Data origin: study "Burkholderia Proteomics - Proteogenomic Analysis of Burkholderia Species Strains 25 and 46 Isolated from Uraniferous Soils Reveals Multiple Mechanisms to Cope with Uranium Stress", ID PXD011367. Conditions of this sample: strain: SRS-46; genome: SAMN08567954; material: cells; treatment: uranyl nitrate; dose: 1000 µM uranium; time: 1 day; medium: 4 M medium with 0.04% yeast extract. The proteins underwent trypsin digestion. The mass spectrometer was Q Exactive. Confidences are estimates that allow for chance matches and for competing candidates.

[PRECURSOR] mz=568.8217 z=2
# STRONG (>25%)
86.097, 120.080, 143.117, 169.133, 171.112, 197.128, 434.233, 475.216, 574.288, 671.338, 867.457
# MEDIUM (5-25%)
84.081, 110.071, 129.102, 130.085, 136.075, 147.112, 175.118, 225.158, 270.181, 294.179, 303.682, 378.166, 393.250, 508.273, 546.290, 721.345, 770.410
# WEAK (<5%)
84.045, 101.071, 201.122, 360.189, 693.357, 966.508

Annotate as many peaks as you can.
147.112  y1
294.179  y2
393.250  y3
508.273  y4
671.338  y5
770.410  y6
867.457  y7
434.233  y7(2+)
171.112  b2
270.181  b3
129.102  y1-18
130.085  y1-17
143.117  a2
169.133  int VP-28
197.128  int VP
360.189  int PVY
378.166  int VYD
475.216  int PVYD
574.288  int PVYDV
84.081  K-17 immonium
120.080  F immonium
136.075  Y immonium

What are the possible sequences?
AVVPVYDVFK (0.99)

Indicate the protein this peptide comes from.
sn-glycerol-3-phosphate-binding periplasmic protein UgpB (DM43_6142, A0AA88Z7A2, Burkholderia cepacia), residues 107 to 116; it is shared, with other genes numbering 13.